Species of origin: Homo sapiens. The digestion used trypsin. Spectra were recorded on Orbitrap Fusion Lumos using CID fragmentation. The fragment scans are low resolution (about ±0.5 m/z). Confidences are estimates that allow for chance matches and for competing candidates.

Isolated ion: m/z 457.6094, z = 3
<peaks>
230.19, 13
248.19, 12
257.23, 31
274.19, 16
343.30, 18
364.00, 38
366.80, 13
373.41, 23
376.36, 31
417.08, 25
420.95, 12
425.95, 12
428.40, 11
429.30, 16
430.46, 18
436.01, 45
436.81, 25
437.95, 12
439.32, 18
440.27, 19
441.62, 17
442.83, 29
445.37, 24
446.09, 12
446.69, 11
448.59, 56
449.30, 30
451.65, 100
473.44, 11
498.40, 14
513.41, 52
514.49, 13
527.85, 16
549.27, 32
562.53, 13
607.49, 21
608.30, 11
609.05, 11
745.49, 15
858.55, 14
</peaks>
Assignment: (tmt)-SQAQTLHK(tmt) (99%)
Calculated mass: 1369.8083 Da | Precursor mass error: -1.4 ppm | Share of listed intensity explained: 39% | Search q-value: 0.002 | Protein match: Centrosomal protein of 95 kDa (CEP95, Q96GE4) | Residues: 760-767 | Order not fixed by the main ion series: A3-T5
Marked peaks: 257.23: y2++; 373.41: b5++; 376.36: y1; 420.95: b6-H2O++; 428.40: y5++ or b2-NH3; 445.37: b2; 451.65: precursor-H2O+++; 498.40: b3-H2O or b7++; 513.41: y2; 514.49: y2 iso1; 527.85: y7++; 745.49: b5; 858.55: b6